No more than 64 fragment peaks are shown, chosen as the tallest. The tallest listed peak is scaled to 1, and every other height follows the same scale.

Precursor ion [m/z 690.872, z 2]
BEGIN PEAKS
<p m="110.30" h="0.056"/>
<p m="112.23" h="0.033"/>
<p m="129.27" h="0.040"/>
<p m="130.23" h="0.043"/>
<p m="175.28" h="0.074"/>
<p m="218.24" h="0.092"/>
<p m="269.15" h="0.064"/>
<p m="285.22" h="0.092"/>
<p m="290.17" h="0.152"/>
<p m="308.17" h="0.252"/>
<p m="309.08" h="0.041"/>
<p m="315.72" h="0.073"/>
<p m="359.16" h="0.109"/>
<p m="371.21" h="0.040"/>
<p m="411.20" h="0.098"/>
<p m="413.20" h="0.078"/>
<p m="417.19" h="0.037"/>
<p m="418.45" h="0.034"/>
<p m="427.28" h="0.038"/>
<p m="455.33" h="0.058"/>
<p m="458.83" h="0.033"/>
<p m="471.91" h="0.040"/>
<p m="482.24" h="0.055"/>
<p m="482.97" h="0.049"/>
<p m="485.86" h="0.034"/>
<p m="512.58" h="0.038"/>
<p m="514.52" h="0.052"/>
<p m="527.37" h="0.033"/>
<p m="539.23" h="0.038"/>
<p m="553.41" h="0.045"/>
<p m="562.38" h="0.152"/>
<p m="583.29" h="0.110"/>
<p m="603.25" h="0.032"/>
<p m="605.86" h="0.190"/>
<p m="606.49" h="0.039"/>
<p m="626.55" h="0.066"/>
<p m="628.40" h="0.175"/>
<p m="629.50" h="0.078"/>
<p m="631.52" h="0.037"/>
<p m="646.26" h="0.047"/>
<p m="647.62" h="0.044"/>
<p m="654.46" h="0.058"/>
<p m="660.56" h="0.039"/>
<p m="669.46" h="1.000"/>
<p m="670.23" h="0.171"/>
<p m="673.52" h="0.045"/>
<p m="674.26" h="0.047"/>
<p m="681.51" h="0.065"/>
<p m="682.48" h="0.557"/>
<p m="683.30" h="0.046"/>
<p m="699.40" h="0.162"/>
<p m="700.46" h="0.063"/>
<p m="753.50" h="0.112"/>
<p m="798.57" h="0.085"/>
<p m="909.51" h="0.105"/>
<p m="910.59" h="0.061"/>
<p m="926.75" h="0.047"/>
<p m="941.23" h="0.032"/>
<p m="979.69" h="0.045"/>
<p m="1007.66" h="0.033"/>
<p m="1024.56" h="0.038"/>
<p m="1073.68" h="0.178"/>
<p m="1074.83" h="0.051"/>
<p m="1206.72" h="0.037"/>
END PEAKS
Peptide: GLHFQVAPNAQAK (99%)
Elemental formula: C62H97N19O17; Bond coverage: 7 of 12; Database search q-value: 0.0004; Precursor neutral mass: 1379.729 Da
Fragment ions: 218.24 = y2; 628.40 = y6; 699.40 = y7; 798.57 = y8; 1073.68 = y10; 605.86 = y11^2; 308.17 = b3; 455.33 = b4; 583.29 = b5; 753.50 = b7; 129.27 = y1-H2O; 130.23 = y1-NH3; 909.51 = y9-NH3; 290.17 = b3-H2O; 427.28 = a4; 654.46 = a6; 1007.66 = a10; 1206.72 = a12; 110.30 = immonium H; 629.50 = y6 13C; 700.46 = y7 13C; 910.59 = y9-NH3 13C; 1074.83 = y10 13C

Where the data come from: Sample from Methylorubrum extorquens PA1. The sample: strain: PA1; material: bacterial cells. Protease: trypsin. Instrument: Orbitrap Fusion (fragmentation by HCD). Expect fragment mass errors of up to 0.5 m/z.